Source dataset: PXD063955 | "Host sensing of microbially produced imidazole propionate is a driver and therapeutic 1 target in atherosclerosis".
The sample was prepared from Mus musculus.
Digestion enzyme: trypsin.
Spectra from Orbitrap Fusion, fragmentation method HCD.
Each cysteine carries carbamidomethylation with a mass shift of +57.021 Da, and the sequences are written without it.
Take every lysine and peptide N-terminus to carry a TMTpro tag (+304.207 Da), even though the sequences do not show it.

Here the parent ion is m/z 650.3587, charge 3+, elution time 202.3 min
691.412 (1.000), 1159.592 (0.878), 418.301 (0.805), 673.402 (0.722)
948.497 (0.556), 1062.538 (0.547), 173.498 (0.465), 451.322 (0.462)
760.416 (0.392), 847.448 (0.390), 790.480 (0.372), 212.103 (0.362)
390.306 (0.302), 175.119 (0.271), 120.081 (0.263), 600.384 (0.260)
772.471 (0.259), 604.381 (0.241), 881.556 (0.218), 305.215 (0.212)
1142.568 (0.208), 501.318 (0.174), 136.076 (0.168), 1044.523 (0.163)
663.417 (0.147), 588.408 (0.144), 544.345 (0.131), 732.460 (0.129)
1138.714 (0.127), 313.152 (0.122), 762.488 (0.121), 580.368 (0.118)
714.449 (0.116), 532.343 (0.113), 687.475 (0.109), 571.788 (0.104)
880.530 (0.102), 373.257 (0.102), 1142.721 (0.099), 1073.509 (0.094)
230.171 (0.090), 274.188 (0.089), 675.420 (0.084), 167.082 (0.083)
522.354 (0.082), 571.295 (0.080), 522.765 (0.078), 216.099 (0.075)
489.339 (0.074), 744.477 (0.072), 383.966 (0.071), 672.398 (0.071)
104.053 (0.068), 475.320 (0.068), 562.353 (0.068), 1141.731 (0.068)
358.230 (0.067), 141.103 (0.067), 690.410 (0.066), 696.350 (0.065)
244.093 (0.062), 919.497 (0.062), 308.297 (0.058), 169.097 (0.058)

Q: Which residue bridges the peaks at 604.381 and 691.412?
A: The match is serine (S): gap 87.031, residue mass 87.032.

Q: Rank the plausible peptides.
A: IWSVPNTSCVQVVR
Assignment confidence: 99%

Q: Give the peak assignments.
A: 175.119 [y_1], 212.103 [PN internal], 216.099 [NT internal], 274.188 [y_2], 305.215 [intact tag], 313.152 [PNT internal], 373.257 [y_3], 390.306 [a_1], 418.301 [b_1], 501.318 [y_4], 522.765 [y_9-H2O++], 571.295 [y_10-H2O++], 571.788 [y_10-NH3++], 600.384 [y_5], 604.381 [b_2], 663.417 [a_3], 673.402 [b_3-H2O], 691.412 [b_3], 760.416 [y_6], 762.488 [a_4], 772.471 [b_4-H2O], 790.480 [b_4], 847.448 [y_7], 948.497 [y_8], 1044.523 [y_9-H2O], 1062.538 [y_9], 1142.568 [y_10-NH3], 1159.592 [y_10]

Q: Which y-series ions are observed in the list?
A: y1, y2, y3, y4, y5, y6, y7, y8, y9 and y10.

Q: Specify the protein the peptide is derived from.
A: Pre-mRNA-processing factor 19 (Prpf19, Q99KP6), residues 290 to 303.

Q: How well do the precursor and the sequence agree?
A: The calculated m/z comes out at 650.3581, for an error of +0.9 ppm.

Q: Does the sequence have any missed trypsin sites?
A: There are none.